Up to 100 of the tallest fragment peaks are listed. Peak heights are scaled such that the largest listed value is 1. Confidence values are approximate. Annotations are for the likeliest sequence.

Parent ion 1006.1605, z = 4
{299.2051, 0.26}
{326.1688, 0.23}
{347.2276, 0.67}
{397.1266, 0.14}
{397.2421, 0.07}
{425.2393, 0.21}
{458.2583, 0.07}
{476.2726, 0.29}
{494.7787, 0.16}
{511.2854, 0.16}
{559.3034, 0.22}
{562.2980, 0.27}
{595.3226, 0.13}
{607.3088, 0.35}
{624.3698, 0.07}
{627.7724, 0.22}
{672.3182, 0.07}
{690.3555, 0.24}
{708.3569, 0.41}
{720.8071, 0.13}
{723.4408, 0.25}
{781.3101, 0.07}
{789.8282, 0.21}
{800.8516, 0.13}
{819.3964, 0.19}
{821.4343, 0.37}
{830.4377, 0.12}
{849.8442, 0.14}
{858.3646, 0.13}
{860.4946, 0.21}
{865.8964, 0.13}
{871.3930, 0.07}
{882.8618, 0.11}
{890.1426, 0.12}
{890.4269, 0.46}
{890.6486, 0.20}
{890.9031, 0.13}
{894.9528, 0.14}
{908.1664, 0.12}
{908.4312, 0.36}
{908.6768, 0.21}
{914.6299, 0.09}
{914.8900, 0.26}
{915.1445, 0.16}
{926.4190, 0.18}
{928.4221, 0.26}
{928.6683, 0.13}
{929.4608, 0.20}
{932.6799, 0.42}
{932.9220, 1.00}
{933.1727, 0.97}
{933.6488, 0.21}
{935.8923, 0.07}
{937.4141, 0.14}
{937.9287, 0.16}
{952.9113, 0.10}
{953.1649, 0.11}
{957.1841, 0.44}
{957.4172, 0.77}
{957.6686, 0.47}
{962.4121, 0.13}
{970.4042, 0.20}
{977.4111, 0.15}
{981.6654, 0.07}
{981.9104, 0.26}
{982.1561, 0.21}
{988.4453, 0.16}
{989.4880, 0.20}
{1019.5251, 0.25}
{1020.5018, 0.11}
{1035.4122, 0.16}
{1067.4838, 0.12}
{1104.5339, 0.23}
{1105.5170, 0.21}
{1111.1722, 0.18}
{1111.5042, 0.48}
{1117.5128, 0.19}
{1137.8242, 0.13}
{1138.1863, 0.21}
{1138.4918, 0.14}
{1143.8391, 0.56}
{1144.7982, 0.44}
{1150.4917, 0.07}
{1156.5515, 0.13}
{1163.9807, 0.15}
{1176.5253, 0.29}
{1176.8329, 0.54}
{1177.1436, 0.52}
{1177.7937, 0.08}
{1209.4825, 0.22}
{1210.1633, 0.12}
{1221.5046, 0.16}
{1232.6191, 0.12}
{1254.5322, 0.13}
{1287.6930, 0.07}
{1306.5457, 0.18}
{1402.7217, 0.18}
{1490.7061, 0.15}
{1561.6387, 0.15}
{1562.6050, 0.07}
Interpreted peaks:
| m/z | ion |
|---|---|
| 347.2276 | y3 |
| 476.2726 | y4 |
| 607.3088 | y5 |
| 708.3569 | y6 |
| 821.4343 | y7 |
| 988.4453 | y8 |
| 1254.5322 | y10 |
| 627.7724 | y10 2+ |
| 720.8071 | y12 2+ |
| 299.2051 | b3 |
| 511.2854 | b5 |
| 624.3698 | b6 |
| 723.4408 | b7 |
| 860.4946 | b8 |
| 494.7787 | b9 2+ |
| 559.3034 | b10 2+ |
| 1287.6930 | b12 |
| 1402.7217 | b13 |
| 830.4377 | b15 2+ |
| 894.9528 | b16 2+ |
| 458.2583 | y4-H2O |
| 690.3555 | y6-H2O |
| 1019.5251 | y9-H3PO4 |
| 1156.5515 | y10-H3PO4 |
| 929.4608 | b17-H3PO4 2+ |
| 981.6654 | precursor-H3PO4 4+ |
| 326.1688 | PDL internal |
| 425.2393 | PDLV internal |
| 562.2980 | PDLVH internal |
| 981.9104 | precursor-H3PO4 4+ iso1 |
| 982.1561 | precursor-H3PO4 4+ iso2 |
Best candidate: VAKPDLVHQEAVDKEES[Phospho]YES[Phospho]S[Phospho]GEHES[Phospho]LTMESLK (prob. 35%); or VAKPDLVHQEAVDKEES[Phospho]Y[Phospho]ES[Phospho]SGEHES[Phospho]LTMESLK (prob. 25%); or VAKPDLVHQEAVDKEES[Phospho]Y[Phospho]ESS[Phospho]GEHES[Phospho]LTMESLK (prob. 25%); or VAKPDLVHQEAVDKEESY[Phospho]ES[Phospho]S[Phospho]GEHES[Phospho]LTMESLK (prob. 10%)
Positional isomers that this scan does not fully resolve.
Measured neutral mass: 4020.613 Da

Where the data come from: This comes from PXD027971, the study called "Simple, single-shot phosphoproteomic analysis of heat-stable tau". Species listed for the study: Macaca mulatta and Rattus norvegicus. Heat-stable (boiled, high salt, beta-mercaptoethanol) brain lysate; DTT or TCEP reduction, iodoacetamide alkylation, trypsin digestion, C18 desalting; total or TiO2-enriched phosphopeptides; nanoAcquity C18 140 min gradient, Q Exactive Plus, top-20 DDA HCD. The sample: material: dorsolateral prefrontal cortex; time: 7 years of age; age group: young; extract: heat-stable fraction, TiO2 phosphopeptide enrichment. The protease here was trypsin.